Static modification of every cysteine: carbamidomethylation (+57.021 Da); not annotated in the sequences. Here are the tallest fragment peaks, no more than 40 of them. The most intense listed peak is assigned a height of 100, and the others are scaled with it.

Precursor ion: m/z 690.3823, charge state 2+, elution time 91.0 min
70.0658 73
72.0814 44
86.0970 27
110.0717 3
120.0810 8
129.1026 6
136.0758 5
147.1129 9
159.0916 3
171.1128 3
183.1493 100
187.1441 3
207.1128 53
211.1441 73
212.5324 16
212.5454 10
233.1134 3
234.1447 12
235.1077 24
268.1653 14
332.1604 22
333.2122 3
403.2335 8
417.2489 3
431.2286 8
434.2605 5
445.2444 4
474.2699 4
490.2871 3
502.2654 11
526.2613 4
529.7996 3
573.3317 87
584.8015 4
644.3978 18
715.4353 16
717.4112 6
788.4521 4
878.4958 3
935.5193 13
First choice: SFPIGYAPITVSK (confidence 99%)
Modifications: none
Theoretical neutral mass: 1378.7497 Da
Error: +0.3 ppm
Intensity explained: 90%
Fragment annotation: {"imm. P": 70.0658, "imm. V": 72.0814, "imm. L/I": 86.0970, "imm. F": 120.0810, "y1-H2O": 129.1026, "imm. Y": 136.0758, "y1": 147.1129, "IG internal": 171.1128, "PI-CO internal": 183.1493, "a2": 207.1128, "PI internal": 211.1441, "y2": 234.1447, "b2": 235.1077, "PIG internal": 268.1653, "b3": 332.1604, "y3": 333.2122, "a4": 417.2489, "PIGY internal": 431.2286, "y4": 434.2605, "b4": 445.2444, "a5": 474.2699, "b5": 502.2654, "y11++": 573.3317, "y6": 644.3978, "y7": 715.4353, "y8": 878.4958, "y9": 935.5193}

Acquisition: The sample was obtained from Cryptococcus neoformans VNI. Experimental condition: strain: clinical isolate 2807 (VNI); material: cytoplasmic protein extract of yeast cells; medium: minimal medium. Enzyme: trypsin. Mass spectrometer: Q Exactive HF.